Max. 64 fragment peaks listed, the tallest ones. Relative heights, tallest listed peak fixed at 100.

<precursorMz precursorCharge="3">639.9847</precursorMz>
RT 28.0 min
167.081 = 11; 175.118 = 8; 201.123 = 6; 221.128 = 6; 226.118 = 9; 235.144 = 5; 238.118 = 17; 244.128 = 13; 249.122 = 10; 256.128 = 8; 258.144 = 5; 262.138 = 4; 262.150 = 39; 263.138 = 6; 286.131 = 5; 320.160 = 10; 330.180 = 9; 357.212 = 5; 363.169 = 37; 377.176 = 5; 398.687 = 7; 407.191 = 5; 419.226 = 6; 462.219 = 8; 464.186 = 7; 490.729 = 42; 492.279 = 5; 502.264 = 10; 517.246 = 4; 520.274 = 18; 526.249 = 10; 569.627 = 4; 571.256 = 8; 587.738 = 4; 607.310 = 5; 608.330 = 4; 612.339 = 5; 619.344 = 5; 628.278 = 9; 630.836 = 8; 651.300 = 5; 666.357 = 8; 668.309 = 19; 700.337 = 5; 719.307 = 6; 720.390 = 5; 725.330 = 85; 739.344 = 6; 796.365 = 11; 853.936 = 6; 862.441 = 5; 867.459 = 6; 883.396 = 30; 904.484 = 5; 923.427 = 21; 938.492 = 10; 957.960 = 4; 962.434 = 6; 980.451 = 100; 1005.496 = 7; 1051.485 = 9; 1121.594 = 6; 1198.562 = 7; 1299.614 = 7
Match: IDKYVTFAPSAPGH[Carbamidomethyl]DSR (prob. 90%)
PTMs: carbamidomethylation on H14
Formula: C85H128N24O27
Precursor error: -3.0 ppm
Intensity explained: 78%
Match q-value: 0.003
Protein: OmpA/MotB domain protein (Fjoh_0697, A5FM39)
Observed mass: 1916.932 Da
Peak labels:
167.081 = 11 = ?; 175.118 = 8 = y1+; 201.123 = 6 = a2+; 221.128 = 6 = TF-CO internal; 226.118 = 9 = APG internal; 235.144 = 5 = YV-CO internal; 238.118 = 17 = APS-H2O internal; 244.128 = 13 = DK internal; 249.122 = 10 = TF internal; 256.128 = 8 = APS internal; 258.144 = 5 = ?; 262.138 = 4 = ?; 262.150 = 39 = y2+; 263.138 = 6 = YV internal; 286.131 = 5 = y4++; 320.160 = 10 = TFA internal; 330.180 = 9 = ?; 357.212 = 5 = b3+; 363.169 = 37 = y6++; 377.176 = 5 = y3+; 398.687 = 7 = y7++; 407.191 = 5 = DKY internal; 419.226 = 6 = VTFA internal; 462.219 = 8 = ?; 464.186 = 7 = PGH[Carbamidomethyl]D internal; 490.729 = 42 = y9++; 492.279 = 5 = a4+; 502.264 = 10 = b4-H2O+; 517.246 = 4 = y10-H2O++; 520.274 = 18 = b4+; 526.249 = 10 = y10++; 569.627 = 4 = ?; 571.256 = 8 = y4+; 587.738 = 4 = ?; 607.310 = 5 = ?; 608.330 = 4 = ?; 612.339 = 5 = ?; 619.344 = 5 = b5+; 628.278 = 9 = y5+; 630.836 = 8 = ?; 651.300 = 5 = ?; 666.357 = 8 = ?; 668.309 = 19 = ?; 700.337 = 5 = ?; 719.307 = 6 = ?; 720.390 = 5 = b6+; 725.330 = 85 = y6+; 739.344 = 6 = ?; 796.365 = 11 = y7+; 853.936 = 6 = ?; 862.441 = 5 = ?; 867.459 = 6 = b7+; 883.396 = 30 = y8+; 904.484 = 5 = ?; 923.427 = 21 = ?; 938.492 = 10 = b8+; 957.960 = 4 = ?; 962.434 = 6 = y9-H2O+; 980.451 = 100 = y9+; 1005.496 = 7 = ?; 1051.485 = 9 = y10+; 1121.594 = 6 = ?; 1198.562 = 7 = y11+; 1299.614 = 7 = y12+

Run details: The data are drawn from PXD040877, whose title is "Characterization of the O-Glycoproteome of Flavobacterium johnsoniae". The origin of the sample is Flavobacterium johnsoniae UW101. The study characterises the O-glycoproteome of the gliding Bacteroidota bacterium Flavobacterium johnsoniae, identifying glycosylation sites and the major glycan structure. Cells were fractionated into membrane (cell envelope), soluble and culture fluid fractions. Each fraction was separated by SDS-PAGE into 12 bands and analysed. Sample details: strain: UW101; extract: SDS-PAGE gel bands, trypsin digest. Protease used: trypsin. Instrument = Orbitrap Fusion Lumos.